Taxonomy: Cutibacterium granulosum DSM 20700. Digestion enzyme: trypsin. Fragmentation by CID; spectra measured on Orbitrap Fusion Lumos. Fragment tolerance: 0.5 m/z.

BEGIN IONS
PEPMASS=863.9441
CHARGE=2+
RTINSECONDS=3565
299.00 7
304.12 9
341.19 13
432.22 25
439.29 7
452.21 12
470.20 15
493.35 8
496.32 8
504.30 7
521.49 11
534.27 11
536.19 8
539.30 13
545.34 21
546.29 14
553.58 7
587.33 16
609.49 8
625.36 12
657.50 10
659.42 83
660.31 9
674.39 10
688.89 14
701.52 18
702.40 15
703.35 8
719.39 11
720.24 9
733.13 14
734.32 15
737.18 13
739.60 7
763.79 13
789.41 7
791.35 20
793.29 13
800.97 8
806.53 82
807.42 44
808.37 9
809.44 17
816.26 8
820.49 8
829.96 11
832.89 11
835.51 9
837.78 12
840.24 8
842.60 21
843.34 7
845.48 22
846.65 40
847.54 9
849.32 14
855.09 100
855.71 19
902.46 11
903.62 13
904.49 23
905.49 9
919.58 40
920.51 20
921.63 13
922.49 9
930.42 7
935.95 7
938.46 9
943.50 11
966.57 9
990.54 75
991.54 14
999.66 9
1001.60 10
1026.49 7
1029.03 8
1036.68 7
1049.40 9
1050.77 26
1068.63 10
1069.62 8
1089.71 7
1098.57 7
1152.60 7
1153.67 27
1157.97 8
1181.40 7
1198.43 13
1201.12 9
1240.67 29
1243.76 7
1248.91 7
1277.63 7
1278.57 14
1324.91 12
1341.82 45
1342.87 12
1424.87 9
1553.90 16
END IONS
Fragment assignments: 304.12 is y2, 432.22 is y3, 545.34 is y4, 659.42 is y5, 806.53 is y6, 919.58 is y7, 990.54 is y8, 1153.67 is y9, 1240.67 is y10, 1341.82 is y11, 1068.63 is b10, 789.41 is y6-NH3, 470.20 is b5-NH3, 719.39 is b7-H2O, 904.49 is b9-NH3, 1277.63 is b12-H2O, 855.09 is precursor-H2O++, 660.31 is y5 M+1, 807.42 is y6 M+1, 905.49 is b9-NH3 M+1, 920.51 is y7 M+1, 991.54 is y8 M+1, 1069.62 is b10 M+1, 1342.87 is y11 M+1
Best candidate: QGTVTSYALFNLQER
Conf.: 0.99
PTMs: none
Theoretical neutral mass: 1725.8686 Da
Mass error: +2.9 ppm
Bonds covered: 10 of 14
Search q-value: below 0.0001
From protein: Large ribosomal subunit assembly factor BipA (bipA, U1FAX6)
Measured neutral mass: 1725.874 Da